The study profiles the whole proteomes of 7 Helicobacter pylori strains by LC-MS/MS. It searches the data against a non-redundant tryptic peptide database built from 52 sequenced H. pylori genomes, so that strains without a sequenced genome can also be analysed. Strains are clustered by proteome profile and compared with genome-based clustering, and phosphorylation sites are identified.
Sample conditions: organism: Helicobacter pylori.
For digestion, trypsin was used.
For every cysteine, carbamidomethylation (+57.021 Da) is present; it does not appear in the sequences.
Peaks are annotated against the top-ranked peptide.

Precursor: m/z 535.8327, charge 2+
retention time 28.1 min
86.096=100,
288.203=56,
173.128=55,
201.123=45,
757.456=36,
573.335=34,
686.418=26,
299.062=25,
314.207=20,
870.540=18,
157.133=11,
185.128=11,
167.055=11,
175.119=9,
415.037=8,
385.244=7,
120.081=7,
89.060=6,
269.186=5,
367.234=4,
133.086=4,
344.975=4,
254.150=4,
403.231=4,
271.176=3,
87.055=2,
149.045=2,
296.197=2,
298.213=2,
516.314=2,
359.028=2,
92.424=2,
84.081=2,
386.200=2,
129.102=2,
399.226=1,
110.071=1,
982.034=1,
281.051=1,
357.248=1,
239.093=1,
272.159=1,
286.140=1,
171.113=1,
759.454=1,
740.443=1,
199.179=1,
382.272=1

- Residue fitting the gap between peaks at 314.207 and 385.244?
  The gap equals 71.037 and corresponds to alanine (A), which has a residue mass of 71.037.

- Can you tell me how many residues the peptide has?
  It contains 10 residues.

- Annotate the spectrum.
  175.12: y1 | 288.20: y2 | 403.23: y3 | 516.31: y4 | 573.34: y5 | 686.42: y6 | 757.46: y7 | 870.54: y8 | 201.12: b2 | 314.21: b3 | 385.24: b4 | 271.18: y2-NH3 | 386.20: y3-NH3 | 296.20: b3-H2O | 367.23: b4-H2O | 173.13: a2 | 357.25: a4 | 157.13: int(IA-CO) | 171.11: int(LG) | 185.13: int(IA) | 286.14: int(GID) | 298.21: int(LIA) | 399.23: int(LGID) | 86.10: L/I immonium

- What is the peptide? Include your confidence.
  SLIALGIDLR
ID confidence: 0.99

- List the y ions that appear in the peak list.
  y1, y2, y3, y4, y5, y6, y7 and y8.